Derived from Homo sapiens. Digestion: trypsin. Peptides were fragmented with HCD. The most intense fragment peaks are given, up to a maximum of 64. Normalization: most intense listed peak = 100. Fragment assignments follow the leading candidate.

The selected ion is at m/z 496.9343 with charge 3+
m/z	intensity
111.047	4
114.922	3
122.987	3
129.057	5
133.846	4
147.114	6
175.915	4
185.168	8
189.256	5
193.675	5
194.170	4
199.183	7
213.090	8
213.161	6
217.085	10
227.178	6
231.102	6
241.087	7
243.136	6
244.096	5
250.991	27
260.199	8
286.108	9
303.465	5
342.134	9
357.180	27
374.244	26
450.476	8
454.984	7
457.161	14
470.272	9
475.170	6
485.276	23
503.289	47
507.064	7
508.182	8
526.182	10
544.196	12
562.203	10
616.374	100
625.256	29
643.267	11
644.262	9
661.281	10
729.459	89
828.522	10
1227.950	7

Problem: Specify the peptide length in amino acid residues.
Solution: Peptide length = 13 residues.

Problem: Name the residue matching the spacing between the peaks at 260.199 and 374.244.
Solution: The step is 114.045; asparagine (N) has residue mass 114.043 and matches it.

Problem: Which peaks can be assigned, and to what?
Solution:
| m/z | ion |
|---|---|
| 147.11 | y(1) |
| 260.20 | y(2) |
| 374.24 | y(3) |
| 503.29 | y(4) |
| 616.37 | y(5) |
| 729.46 | y(6) |
| 828.52 | y(7) |
| 475.17 | b(4) |
| 562.20 | b(5) |
| 661.28 | b(6) |
| 485.28 | y(4)-H2O |
| 243.14 | y(4)-H2O++ |
| 241.09 | b(2)-H2O |
| 342.13 | b(3)-H2O |
| 457.16 | b(4)-H2O |
| 544.20 | b(5)-H2O |
| 643.27 | b(6)-H2O |
| 231.10 | a(2) |
| 185.17 | int. VL-CO |
| 199.18 | int. LI-CO |
| 213.16 | int. VL |
| 217.09 | int. TD |
| 227.18 | int. LI |
| 244.10 | int. EN |
| 357.18 | int. IEN |

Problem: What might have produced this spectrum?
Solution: EETDSVVLIENLK
Probability correct: 0.99

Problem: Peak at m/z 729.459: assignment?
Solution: That peak, m/z 729.459, is y(6): the last 6 residues (LIENLK), charge 1+.

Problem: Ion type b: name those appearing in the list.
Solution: b4, b5 and b6.

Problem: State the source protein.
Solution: Interleukin-13 receptor subunit alpha-1 (IL13RA1, P78552), residues 411 to 423.